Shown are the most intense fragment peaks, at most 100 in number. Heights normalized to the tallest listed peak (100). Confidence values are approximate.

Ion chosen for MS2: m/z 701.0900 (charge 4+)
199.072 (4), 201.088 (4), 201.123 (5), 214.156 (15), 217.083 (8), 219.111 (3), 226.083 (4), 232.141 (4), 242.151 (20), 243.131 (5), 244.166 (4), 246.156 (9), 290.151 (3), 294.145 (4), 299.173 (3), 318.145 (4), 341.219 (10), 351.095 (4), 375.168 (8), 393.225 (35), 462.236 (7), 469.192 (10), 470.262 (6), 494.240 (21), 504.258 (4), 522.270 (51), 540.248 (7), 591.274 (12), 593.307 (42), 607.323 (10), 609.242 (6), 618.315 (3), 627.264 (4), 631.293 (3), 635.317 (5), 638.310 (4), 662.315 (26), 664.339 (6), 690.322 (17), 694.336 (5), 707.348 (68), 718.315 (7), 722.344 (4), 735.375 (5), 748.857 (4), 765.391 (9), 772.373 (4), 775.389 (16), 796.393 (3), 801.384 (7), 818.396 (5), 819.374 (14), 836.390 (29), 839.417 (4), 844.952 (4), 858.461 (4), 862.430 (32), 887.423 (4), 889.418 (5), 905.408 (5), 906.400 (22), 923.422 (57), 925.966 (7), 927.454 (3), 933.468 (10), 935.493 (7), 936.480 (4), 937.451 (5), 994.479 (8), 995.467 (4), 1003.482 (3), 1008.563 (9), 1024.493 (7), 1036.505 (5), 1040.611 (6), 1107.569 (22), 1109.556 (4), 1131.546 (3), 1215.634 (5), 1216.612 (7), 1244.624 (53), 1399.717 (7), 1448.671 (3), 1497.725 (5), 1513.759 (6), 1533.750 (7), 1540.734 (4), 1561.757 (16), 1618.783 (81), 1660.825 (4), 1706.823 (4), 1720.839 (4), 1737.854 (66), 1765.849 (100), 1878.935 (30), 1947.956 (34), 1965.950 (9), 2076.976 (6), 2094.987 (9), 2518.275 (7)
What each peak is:
246.156: y_2
393.225: y_3
522.270: y_4
593.307: y_5
707.348: y_6
836.390: y_7
923.422: y_8
1036.505: y_9
242.151: b_2
341.219: b_3
470.262: b_4
607.323: b_5
664.339: b_6
735.375: b_7
994.479: b_9
1107.569: b_10
1244.624: b_11
1561.757: b_14
1618.783: b_15
1765.849: b_16
1878.935: b_17
1965.950: b_18
504.258: y_4-H2O
690.322: y_6-NH3
905.408: y_8-H2O
906.400: y_8-NH3
772.373: b_14-H2O 2+
801.384: b_15-NH3 2+
1947.956: b_18-H2O
1131.546: b_21-H2O 2+
214.156: a_2
1737.854: a_16
199.072: internal SE-H2O
201.088: internal AE
201.123: internal LS
217.083: internal SE
219.111: internal FA
318.145: internal PGY
375.168: internal PGYG
635.317: internal PGYGFL
Match: [Carbamidomethyl]-IAVEHGAQMIHPGYGFLSENAEFAR
Chance of being right: 75%
Runners-up: none in contention
Observed mass: 2800.331 Da

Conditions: The origin of the sample is Sordaria macrospora. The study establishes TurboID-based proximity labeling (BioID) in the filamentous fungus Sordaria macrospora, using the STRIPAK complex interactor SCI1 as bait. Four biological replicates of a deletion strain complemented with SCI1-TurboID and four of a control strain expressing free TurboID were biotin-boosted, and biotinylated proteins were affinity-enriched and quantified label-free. Experimental condition: material: mycelium; medium: Sordaria Westergaard's medium with 50 nM biotin and 40 mg/L arginine; time: 4 days growth; treatment: biotin boost 10 µM, 30 min; extract: biotin affinity purification (Strep-Tactin). The peptides come from proteins digested with trypsin. Run on Q Exactive HF. Fragment peaks have been charge-reduced to 1+ wherever their charge could be determined.